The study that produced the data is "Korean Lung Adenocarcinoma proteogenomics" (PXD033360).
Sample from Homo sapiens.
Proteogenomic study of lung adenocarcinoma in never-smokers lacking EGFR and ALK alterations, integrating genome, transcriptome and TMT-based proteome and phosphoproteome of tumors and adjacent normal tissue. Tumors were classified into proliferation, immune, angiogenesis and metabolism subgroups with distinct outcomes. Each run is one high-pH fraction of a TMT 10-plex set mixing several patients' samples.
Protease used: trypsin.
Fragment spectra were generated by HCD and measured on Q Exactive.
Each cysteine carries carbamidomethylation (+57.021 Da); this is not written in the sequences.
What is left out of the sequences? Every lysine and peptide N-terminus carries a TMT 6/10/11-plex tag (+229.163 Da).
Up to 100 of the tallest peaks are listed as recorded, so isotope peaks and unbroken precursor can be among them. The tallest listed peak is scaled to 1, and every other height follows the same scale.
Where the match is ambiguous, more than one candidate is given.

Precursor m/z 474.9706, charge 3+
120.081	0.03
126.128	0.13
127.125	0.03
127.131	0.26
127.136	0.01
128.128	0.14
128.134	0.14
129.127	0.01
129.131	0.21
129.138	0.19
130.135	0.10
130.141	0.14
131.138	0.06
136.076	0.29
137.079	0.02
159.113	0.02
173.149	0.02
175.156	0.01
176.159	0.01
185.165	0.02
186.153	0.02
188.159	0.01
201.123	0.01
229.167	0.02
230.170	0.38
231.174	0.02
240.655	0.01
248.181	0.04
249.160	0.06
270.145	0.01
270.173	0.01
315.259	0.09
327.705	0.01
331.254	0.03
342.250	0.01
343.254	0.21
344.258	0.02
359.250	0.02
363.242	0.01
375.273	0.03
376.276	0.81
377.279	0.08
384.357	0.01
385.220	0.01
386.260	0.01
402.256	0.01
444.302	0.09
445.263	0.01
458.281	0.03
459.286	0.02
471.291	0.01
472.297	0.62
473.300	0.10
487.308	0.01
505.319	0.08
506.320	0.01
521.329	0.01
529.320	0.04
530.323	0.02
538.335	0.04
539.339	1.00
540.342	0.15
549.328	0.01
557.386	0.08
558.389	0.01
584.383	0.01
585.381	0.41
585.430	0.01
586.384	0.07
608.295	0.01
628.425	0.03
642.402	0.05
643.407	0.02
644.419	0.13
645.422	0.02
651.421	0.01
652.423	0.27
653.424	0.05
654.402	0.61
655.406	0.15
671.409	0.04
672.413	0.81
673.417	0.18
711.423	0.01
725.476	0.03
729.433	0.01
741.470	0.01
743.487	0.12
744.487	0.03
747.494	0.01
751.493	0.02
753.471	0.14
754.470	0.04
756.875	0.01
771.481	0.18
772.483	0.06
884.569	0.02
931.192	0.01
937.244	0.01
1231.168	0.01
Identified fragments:
126.128	reporter ion
127.125	reporter ion
127.131	reporter ion
127.136	reporter ion
128.128	reporter ion
128.134	reporter ion
129.127	reporter ion
129.131	reporter ion
129.138	reporter ion
130.135	reporter ion
130.141	reporter ion
131.138	reporter ion
136.076	immonium Y
137.079	immonium Y 13C
201.123	int LS
230.170	intact tag
231.174	intact tag 13C
270.173	y2^2
315.259	a1
343.254	b1
344.258	b1 13C
359.250	y1-17
376.276	y1
377.279	y1 13C
444.302	a2
472.297	b2
473.300	b2 13C
521.329	y2-18
539.339	y2
540.342	y2 13C
557.386	a3
558.389	a3 13C
585.381	b3
586.384	b3 13C
644.419	a4
645.422	a4 13C
652.423	y3
653.424	y3 13C
654.402	b4-18
655.406	b4-18 13C
672.413	b4
673.417	b4 13C
743.487	a5
744.487	a5 13C
751.493	y4
753.471	b5-18
754.470	b5-18 13C
771.481	b5
772.483	b5 13C
884.569	b6
Top hit: LELSVLYK (secure)
PTMs: only the fixed ones
Elemental formula: C62[13C]8H117N11[15N]2O17
Precursor error: +0.0 ppm
Matched intensity: 91%
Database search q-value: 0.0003
From protein: Ubiquitin thioesterase OTUB1 (OTUB1, Q96FW1)
Position in protein: 52-59
Precursor neutral mass: 1421.890 Da
Order not fixed by the main ion series: none